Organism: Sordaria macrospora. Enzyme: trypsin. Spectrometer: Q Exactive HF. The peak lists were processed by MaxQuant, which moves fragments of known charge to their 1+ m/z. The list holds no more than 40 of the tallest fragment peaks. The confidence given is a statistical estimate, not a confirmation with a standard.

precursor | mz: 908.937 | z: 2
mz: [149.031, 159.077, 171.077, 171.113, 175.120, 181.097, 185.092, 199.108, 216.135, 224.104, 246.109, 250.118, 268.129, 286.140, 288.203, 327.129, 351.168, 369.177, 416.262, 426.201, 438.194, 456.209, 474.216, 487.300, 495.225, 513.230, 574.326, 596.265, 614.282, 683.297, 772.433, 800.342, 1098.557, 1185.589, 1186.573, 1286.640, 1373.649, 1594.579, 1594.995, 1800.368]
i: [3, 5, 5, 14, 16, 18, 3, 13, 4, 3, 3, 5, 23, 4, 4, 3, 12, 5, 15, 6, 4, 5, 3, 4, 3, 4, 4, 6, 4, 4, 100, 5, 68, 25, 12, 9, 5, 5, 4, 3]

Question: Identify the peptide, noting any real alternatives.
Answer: TGSPTSTSPNDPTSAGAIR
Estimated confidence: 0.99

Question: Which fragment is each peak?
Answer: {"159.077": "b2", "171.113": "internal-PT-CO", "175.120": "y1", "181.097": "internal-PT-H2O", "185.092": "internal-SP", "199.108": "internal-PT", "246.109": "b3", "268.129": "internal-SPT-H2O", "286.140": "internal-SPT", "288.203": "y2", "327.129": "internal-PND", "416.262": "y4", "426.201": "b5-H2O", "487.300": "y5", "513.230": "b6-H2O", "614.282": "b7-H2O", "772.433": "y8", "1098.557": "y11", "1185.589": "y12", "1286.640": "y13"}

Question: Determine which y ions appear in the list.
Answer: y1, y2, y4, y5, y8, y11, y12 and y13.

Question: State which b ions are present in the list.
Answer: b2 and b3.

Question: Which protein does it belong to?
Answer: Uncharacterized protein (SMACR_05371, A0A8S8ZJC0), residues 25 to 43.

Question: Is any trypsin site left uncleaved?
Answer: There are none.